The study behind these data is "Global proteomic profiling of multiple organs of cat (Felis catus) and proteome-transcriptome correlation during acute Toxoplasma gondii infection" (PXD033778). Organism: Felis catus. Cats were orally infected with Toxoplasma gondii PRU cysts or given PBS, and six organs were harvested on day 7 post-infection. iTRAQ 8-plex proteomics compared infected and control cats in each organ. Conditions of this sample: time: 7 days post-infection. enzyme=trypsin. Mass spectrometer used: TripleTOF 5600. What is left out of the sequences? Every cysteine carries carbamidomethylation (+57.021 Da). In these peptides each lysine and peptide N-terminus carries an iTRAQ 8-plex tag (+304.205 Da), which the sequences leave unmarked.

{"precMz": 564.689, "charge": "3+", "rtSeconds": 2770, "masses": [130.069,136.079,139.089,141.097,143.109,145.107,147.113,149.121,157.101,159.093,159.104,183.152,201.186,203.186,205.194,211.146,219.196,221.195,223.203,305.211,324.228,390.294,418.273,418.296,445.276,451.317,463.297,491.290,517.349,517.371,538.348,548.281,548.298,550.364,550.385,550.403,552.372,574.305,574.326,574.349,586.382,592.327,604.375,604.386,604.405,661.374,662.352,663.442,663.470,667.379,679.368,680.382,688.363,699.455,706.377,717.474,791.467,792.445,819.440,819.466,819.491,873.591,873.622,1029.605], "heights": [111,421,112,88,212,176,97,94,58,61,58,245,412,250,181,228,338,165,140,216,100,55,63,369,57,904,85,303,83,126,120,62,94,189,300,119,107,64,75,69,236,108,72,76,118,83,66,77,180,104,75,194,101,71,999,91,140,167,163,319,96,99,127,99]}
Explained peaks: 451.32 is y1 +K | 550.39 is y2 +V | 663.47 is y3 +L | 491.29 is b1 +W | 706.38 is b3 +TN | 819.47 is b4 +I | 1029.61 is b6 +PL | 574.33 is b2-H2O | 688.36 is b3-H2O | 463.30 is a1 | 791.47 is a4 | 324.23 is int. IPL | 159.09 is immonium W | 305.21 is cleaved tag
Candidate: WTNIPLLVK
Assignment confidence: high, 99%
Modified residues: only the fixed ones
Theoretical neutral mass: 1691.0595 Da
Matched intensity: 36%
Cleavages seen: 6 of 8
Species: Felis catus
Observed mass: 1691.045 Da